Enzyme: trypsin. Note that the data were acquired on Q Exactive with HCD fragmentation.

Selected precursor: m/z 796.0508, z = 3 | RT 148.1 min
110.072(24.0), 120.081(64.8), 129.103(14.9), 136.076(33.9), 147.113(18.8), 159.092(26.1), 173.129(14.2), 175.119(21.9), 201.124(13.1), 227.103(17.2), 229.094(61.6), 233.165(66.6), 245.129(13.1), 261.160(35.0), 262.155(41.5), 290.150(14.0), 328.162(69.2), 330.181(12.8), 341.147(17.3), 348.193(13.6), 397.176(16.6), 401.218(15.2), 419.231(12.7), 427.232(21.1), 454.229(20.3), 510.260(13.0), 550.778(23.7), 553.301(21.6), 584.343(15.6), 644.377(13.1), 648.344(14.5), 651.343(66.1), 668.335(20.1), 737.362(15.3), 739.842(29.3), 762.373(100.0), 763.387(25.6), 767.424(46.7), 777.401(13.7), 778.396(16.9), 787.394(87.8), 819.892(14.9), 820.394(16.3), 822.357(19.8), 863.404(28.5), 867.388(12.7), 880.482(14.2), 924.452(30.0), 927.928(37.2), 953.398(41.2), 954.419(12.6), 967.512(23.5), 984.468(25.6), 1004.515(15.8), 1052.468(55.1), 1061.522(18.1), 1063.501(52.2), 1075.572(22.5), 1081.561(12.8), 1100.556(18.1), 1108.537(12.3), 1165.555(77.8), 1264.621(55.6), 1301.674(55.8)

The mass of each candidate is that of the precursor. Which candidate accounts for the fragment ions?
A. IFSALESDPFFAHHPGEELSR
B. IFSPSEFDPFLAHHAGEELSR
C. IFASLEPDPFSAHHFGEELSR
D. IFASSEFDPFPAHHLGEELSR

Option: A; peptide: IFSALESDPFFAHHPGEELSR. Matched b and y ions per candidate: 14 for A, 7 for B, 8 for C and 6 for D.

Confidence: 99%
Fragment assignments: 175.119 is y1, 262.155 is y2, 787.394 is y7, 924.452 is y8, 1061.522 is y9, 762.373 is y13²⁺, 819.892 is y14²⁺, 927.928 is y16²⁺, 984.468 is y17²⁺, 1063.501 is y19²⁺, 261.160 is b2, 348.193 is b3, 419.231 is b4, 863.404 is b8, 245.129 is y2-NH3, 330.181 is b3-H2O, 401.218 is b4-H2O, 233.165 is a2, 110.072 is imm H, 120.081 is imm F, 820.394 is y14²⁺ 13C